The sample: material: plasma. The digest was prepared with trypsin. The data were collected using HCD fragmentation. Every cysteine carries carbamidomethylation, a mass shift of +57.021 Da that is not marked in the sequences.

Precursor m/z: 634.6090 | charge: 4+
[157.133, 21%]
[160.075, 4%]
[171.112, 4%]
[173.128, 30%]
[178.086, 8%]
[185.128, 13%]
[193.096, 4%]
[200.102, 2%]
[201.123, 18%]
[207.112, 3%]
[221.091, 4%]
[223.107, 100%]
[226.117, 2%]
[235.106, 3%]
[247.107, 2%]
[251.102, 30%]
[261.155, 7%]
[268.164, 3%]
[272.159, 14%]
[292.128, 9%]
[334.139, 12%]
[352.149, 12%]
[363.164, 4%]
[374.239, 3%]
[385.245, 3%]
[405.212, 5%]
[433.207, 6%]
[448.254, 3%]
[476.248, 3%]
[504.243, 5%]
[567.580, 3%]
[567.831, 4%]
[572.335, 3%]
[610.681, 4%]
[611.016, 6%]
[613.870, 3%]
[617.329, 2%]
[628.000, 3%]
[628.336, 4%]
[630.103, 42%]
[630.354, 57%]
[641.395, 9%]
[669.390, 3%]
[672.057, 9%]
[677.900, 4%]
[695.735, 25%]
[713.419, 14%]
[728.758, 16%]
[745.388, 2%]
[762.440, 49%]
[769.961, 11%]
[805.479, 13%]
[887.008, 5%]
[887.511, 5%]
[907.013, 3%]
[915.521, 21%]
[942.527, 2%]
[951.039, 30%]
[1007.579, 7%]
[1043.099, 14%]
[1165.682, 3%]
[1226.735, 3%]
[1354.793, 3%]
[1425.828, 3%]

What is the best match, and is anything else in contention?
SYTVAIAGYALAQMGRLKGPLLNK 99%

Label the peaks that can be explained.
mz,ion
157.133,int AI-CO
171.112,int VA
173.128,int TV-CO
185.128,int AI
193.096,int GY-CO
200.102,int AQ
201.123,int TV
207.112,int YA-CO
221.091,int GY
223.107,a2
235.106,int YA
251.102,b2
261.155,y2
268.164,int GPL
272.159,int TVA
292.128,int AGY
334.139,b3-H2O
352.149,b3
363.164,int AGYA
374.239,y3
385.245,y7++
405.212,int IAGY
433.207,b4-H2O
504.243,b5-H2O
610.681,y17+++
611.016,y17+++ isotope
613.870,y11++
617.329,b6-H2O
630.103,p-H2O++++
630.354,p-NH3++++
641.395,y6
669.390,y12-NH3++
672.057,y19+++
677.900,y12++
695.735,y20+++
713.419,y13++
728.758,y21+++
745.388,b8-H2O
762.440,y22+++
769.961,y14++
805.479,y15++
887.008,y16++
887.511,y16++ isotope
907.013,y17-NH3++
915.521,y17++
942.527,y18-NH3++
951.039,y18++
1007.579,y19++
1043.099,y20++
1226.735,y11
1354.793,y12
1425.828,y13

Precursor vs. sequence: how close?
Compared with the calculated m/z (634.6084), the error amounts to +1.0 ppm.

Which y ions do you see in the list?
y2, y3, y6, y7, y11, y12, y13, y14, y15, y16, y17, y18, y19, y20, y21 and y22.

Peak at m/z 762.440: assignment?
m/z 762.440 is identified as y22+++, representing the last 22 residues (TVAIAGYALAQMGRLKGPLLNK), charge 3+.